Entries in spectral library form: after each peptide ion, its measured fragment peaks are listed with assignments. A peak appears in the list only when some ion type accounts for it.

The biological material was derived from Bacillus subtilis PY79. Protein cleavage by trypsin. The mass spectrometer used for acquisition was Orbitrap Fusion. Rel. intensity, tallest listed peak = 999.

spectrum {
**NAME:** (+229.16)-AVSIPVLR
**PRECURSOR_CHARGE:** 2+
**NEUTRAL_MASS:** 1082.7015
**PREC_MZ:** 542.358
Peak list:
(175.119 158) = y1,
(230.171 252) = intact tag,
(271.177 42) = y2-NH3,
(273.213 38) = a1,
(301.208 73) = b1,
(400.276 73) = b2,
(467.299 71) = y4-NH3,
(469.299 31) = b3-H2O,
(484.326 61) = y4,
(487.309 160) = b3,
(572.399 42) = a4,
(582.384 45) = b4-H2O,
(600.394 282) = b4,
(684.443 60) = y6,
(783.511 75) = y7,
(796.516 101) = b6,
(1083.710 999) = precursor
}
Estimated probability: 0.99

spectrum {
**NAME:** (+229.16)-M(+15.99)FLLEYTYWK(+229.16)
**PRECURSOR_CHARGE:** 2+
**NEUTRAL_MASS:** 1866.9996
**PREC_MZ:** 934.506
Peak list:
(120.081 97) = imm F,
(136.076 106) = imm Y,
(159.092 87) = imm W,
(230.171 999) = intact tag,
(376.277 425) = y1,
(377.207 93) = b1,
(460.279 241) = b2-CH4SO,
(562.358 260) = y2,
(573.363 287) = b3-CH4SO,
(686.448 211) = b4-CH4SO,
(725.422 138) = y3,
(815.492 387) = b5-CH4SO,
(826.471 159) = y4,
(978.558 81) = b6-CH4SO,
(989.535 121) = y5,
(1079.605 99) = b7-CH4SO,
(1118.578 142) = y6,
(1231.668 65) = y7,
(1344.752 62) = y8
}
Estimated probability: 0.99

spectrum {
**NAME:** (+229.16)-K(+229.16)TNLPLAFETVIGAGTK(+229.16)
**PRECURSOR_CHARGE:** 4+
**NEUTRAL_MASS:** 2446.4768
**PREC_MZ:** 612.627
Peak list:
(120.081 75) = imm F,
(230.171 87) = intact tag,
(376.277 88) = y1,
(477.325 57) = y2,
(516.337 59) = y3-H2O,
(534.347 163) = y3,
(587.374 32) = y4-H2O,
(605.385 76) = y4,
(644.395 89) = y5-H2O,
(662.406 256) = y5,
(757.480 40) = y6-H2O,
(775.491 82) = y6,
(802.522 64) = b3,
(887.611 88) = a4,
(915.606 296) = b4,
(1012.660 72) = b5,
(1097.749 80) = a6,
(1125.743 474) = b6,
(1168.782 50) = a7,
(1196.779 999) = b7,
(1315.855 66) = a8,
(1343.849 350) = b8,
(1444.897 45) = a9,
(1472.893 432) = b9,
(1545.945 27) = a10,
(1555.930 530) = b10-H2O,
(1573.941 215) = b10,
(1654.997 28) = b11-H2O
}
Estimated probability: 0.99

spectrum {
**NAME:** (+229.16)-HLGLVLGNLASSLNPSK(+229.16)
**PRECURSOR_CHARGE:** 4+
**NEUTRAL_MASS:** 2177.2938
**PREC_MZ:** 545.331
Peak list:
(230.171 999) = intact tag,
(376.278 504) = y1,
(463.310 311) = y2,
(537.336 337) = b3,
(560.363 722) = y3,
(650.422 657) = b4,
(749.491 597) = b5,
(919.596 397) = b7,
(1033.638 718) = b8,
(1146.726 391) = b9
}
Estimated probability: 0.98

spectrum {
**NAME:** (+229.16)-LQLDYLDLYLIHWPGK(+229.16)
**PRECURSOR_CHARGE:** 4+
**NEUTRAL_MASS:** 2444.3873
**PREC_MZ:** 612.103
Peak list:
(110.072 92) = imm H,
(136.076 382) = imm Y,
(159.092 27) = imm W,
(201.124 51) = internal LD-CO,
(229.119 82) = internal LD,
(230.171 83) = intact tag,
(249.161 73) = internal YL-CO,
(251.151 59) = internal IH,
(277.156 73) = internal YL,
(296.152 83) = internal HW-CO,
(315.261 30) = a1,
(324.147 98) = internal HW,
(343.256 101) = b1,
(364.236 66) = internal LIH,
(376.277 97) = y1,
(390.241 25) = internal LYL,
(392.183 155) = internal LDY,
(433.299 80) = y2,
(437.232 46) = internal IHW,
(443.320 30) = a2,
(471.315 287) = b2,
(505.268 82) = internal LDYL,
(527.301 34) = internal YLIH,
(530.352 999) = y3,
(556.405 25) = a3,
(584.400 98) = b3,
(699.426 893) = b4,
(716.433 320) = y4,
(834.496 74) = a5,
(853.492 164) = y5,
(862.491 308) = b5,
(966.576 43) = y6,
(1079.662 28) = y7,
(1090.602 183) = b7,
(1242.723 40) = y8,
(1470.837 40) = y10
}
Estimated probability: 0.99